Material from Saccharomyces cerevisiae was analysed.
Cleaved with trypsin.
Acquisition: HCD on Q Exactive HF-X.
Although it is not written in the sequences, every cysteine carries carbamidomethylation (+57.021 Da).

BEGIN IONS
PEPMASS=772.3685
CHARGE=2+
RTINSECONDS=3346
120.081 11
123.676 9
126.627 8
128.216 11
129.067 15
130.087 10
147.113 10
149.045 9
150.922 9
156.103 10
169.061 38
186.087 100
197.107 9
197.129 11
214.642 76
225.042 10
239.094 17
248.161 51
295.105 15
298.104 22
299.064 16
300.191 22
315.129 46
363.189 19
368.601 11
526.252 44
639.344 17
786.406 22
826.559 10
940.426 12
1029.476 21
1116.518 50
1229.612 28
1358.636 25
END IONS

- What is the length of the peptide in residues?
  A total of 13 residues.

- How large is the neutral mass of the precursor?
  It comes to 1542.722 Da, via (m/z − 1.00728) × 2.

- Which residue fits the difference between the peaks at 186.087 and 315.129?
  Gap of 129.042 observed, consistent with residue mass 129.043 for glutamate (E).

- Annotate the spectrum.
  m/z 147.113: y(1) +K
m/z 248.161: y(2) +T
m/z 363.189: y(3) +D
m/z 526.252: y(4) +Y
m/z 639.344: y(5) +I
m/z 786.406: y(6) +F
m/z 1029.476: y(8) +NE
m/z 1116.518: y(9) +S
m/z 1229.612: y(10) +L
m/z 1358.636: y(11) +E
m/z 186.087: b(2) +GQ
m/z 315.129: b(3) +E
m/z 130.087: y(1)-NH3
m/z 169.061: b(2)-NH3
m/z 298.104: b(3)-NH3
m/z 120.081: imm F

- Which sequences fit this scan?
  GQELSNEFIYDTK
Probability correct: 99%
Other candidates: n/a

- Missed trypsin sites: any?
  It has none.

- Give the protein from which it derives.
  GID complex subunit 1 (VID30, P53076), residues 837 to 849.

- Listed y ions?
  y1, y2, y3, y4, y5, y6, y8, y9, y10 and y11.

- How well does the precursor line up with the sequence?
  The error is +1.5 ppm relative to the theoretical m/z of 772.3674.